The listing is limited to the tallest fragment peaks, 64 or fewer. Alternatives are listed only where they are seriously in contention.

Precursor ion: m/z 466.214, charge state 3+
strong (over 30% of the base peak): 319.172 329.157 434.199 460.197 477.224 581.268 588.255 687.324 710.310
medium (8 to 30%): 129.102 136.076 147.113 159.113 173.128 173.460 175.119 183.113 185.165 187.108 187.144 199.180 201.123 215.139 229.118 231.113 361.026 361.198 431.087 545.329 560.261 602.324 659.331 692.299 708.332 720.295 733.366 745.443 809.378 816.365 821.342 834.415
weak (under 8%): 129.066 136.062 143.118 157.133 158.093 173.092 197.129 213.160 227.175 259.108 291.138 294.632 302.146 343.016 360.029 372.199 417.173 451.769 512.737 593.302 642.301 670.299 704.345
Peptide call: RGDMQVEFDGSR 0.99
PTMs: none | Chemical formula: C56H89N19O21S | Theoretical neutral mass: 1395.6201 Da | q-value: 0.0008 | Precursor neutral mass: 1395.620 Da | Order not shown by the fragments: R1-D3, G10-S11
Ion assignments: 158.09 is y1-NH3; 175.12 is y1; 201.12 is int VE-CO; 229.12 is int VE; 291.14 is y5²⁺; 294.63 is b5²⁺; 302.15 is y3-NH3; 319.17 is y3; 329.16 is b3; 417.17 is y4-NH3; 434.20 is y4; 460.20 is b4; 560.26 is a5; 581.27 is y5; 588.26 is b5; 659.33 is a6; 670.30 is b6-NH3; 687.32 is b6; 692.30 is y6-H2O; 710.31 is y6; 809.38 is y7; 816.37 is b7

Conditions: The digesting enzyme was trypsin. Instrument = Orbitrap Fusion; fragmentation = HCD.